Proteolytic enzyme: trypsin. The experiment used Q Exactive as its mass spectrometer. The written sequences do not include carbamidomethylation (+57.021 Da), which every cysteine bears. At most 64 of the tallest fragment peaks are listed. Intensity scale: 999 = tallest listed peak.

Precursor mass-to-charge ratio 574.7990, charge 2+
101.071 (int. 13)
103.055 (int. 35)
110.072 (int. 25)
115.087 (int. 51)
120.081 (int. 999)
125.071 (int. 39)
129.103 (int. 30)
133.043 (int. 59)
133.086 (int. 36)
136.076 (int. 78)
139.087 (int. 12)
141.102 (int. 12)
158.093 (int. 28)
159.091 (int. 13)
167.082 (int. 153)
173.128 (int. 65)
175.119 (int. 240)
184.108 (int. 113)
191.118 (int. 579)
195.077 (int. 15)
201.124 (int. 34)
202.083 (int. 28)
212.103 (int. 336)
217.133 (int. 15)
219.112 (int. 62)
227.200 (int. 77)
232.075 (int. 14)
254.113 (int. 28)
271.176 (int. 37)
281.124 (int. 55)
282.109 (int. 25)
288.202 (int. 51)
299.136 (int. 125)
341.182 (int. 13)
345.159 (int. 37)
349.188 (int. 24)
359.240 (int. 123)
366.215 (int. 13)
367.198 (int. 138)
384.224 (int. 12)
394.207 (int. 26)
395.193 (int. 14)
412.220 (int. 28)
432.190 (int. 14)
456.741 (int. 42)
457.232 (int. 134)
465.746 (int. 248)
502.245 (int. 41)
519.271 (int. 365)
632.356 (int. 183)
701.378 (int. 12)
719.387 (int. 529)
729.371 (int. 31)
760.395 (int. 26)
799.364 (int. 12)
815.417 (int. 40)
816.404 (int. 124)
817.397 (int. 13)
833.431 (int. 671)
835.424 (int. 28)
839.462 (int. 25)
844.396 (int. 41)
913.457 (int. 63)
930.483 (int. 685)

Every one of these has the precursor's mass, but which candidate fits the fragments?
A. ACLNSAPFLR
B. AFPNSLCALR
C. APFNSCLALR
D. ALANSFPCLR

Candidate B.

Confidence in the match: almost certain
Ions assigned: 175.119 y1 | 288.202 y2 | 359.240 y3 | 519.271 y4 | 632.356 y5 | 719.387 y6 | 833.431 y7 | 930.483 y8 | 465.746 y8^2+ | 219.112 b2 | 158.093 y1-NH3 | 271.176 y2-NH3 | 502.245 y4-NH3 | 701.378 y6-H2O | 815.417 y7-H2O | 816.404 y7-NH3 | 913.457 y8-NH3 | 456.741 y8-H2O^2+ | 457.232 y8-NH3^2+ | 191.118 a2 | 173.128 int SL-CO | 184.108 int PN-CO | 201.124 int SL | 202.083 int NS | 212.103 int PN | 232.075 int CA | 281.124 int PNS-H2O | 299.136 int PNS | 345.159 int LCA | 412.220 int PNSL | 432.190 int SLCA | 120.081 immonium F | 133.043 immonium C(cam)